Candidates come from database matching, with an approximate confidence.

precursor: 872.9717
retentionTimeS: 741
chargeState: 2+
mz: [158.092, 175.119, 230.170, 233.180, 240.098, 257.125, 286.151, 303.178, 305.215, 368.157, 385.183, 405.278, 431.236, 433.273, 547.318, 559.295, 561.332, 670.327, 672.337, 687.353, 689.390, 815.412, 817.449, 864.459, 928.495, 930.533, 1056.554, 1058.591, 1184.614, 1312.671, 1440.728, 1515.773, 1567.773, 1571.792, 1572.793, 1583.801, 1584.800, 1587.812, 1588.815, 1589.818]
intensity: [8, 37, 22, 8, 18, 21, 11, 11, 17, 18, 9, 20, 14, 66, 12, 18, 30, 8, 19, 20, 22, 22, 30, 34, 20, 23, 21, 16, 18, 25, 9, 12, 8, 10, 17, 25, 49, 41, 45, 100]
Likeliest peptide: (+304.21)-QQQQLQQQQQR
How sure: very strong
Other candidates: nothing close
Modified residues: a TMTpro tag on the N-terminus; Molecular formula: C65[13C]7H122N24[15N]2O24; Explained intensity: 56%; Protein: Misshapen-like kinase 1 (Mink1, F1LP90); Protein's organism: Rattus norvegicus
Fragment matches: 158.092: y1-17; 175.119: y1; 257.125: internal-QQ; 286.151: y2-17; 303.178: y2; 305.215: cleaved tag; 385.183: internal-QQQ; 405.278: a1; 431.236: y3; 433.273: b1; 559.295: y4; 561.332: b2; 670.327: y5-17; 687.353: y5; 689.390: b3; 815.412: y6; 817.449: b4; 864.459: precursor-17^2; 928.495: y7; 930.533: b5; 1056.554: y8; 1058.591: b6; 1184.614: y9; 1312.671: y10

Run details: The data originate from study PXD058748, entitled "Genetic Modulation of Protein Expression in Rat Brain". Sample from Rattus norvegicus. The sample: material: whole brain. The proteins underwent trypsin digestion. MS/MS on Orbitrap Fusion, fragmentation by HCD.